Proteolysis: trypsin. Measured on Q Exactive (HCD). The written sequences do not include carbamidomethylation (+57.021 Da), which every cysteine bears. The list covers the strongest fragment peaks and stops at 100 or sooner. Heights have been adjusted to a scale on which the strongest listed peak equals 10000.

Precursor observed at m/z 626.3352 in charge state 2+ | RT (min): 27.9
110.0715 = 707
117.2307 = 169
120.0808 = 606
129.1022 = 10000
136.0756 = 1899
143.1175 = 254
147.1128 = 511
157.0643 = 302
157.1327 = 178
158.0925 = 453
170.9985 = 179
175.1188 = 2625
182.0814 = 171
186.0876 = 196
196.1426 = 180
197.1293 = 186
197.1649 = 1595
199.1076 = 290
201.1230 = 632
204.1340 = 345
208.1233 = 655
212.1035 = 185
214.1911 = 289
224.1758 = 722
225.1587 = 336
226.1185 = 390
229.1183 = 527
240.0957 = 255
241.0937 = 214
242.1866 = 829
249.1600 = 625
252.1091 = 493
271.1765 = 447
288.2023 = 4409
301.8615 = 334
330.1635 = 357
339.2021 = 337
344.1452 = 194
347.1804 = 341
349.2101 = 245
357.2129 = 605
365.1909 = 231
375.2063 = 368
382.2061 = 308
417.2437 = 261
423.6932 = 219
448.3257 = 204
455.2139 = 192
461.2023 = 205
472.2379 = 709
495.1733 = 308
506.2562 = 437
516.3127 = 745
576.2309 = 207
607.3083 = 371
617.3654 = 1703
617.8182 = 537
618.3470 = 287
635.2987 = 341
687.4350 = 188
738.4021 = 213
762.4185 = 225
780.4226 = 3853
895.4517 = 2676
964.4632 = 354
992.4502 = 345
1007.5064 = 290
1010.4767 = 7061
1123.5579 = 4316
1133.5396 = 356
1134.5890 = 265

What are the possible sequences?
  KLDDYTVEIR	0.99

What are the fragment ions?
175.1188 y1+ | 288.2023 y2+ | 417.2437 y3+ | 516.3127 y4+ | 617.3654 y5+ | 780.4226 y6+ | 895.4517 y7+ | 1010.4767 y8+ | 1123.5579 y9+ | 242.1866 b2+ | 357.2129 b3+ | 472.2379 b4+ | 635.2987 b5+ | 964.4632 b8+ | 158.0925 y1-NH3+ | 271.1765 y2-NH3+ | 762.4185 y6-H2O+ | 382.2061 y6-NH3++ | 224.1758 b2-H2O+ | 225.1587 b2-NH3+ | 339.2021 b3-H2O+ | 455.2139 b4-NH3+ | 214.1911 a2+ | 607.3083 a5+ | 617.8182 precursor-NH3++ | 201.1230 internal TV | 229.1183 internal LD | 330.1635 internal TVE | 344.1452 internal LDD | 495.1733 internal DDYT | 136.0756 Imm-Y

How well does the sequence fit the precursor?
Theory gives m/z 626.3326; the error is then +4.1 ppm.

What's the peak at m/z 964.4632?
Peak at m/z 964.4632, assigned b8+: the first 8 residues (KLDDYTVE), charge 1+.

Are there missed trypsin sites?
The missed-cleavage count is 1, with no cut after K1.

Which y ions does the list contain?
y1, y2, y3, y4, y5, y6, y7, y8 and y9.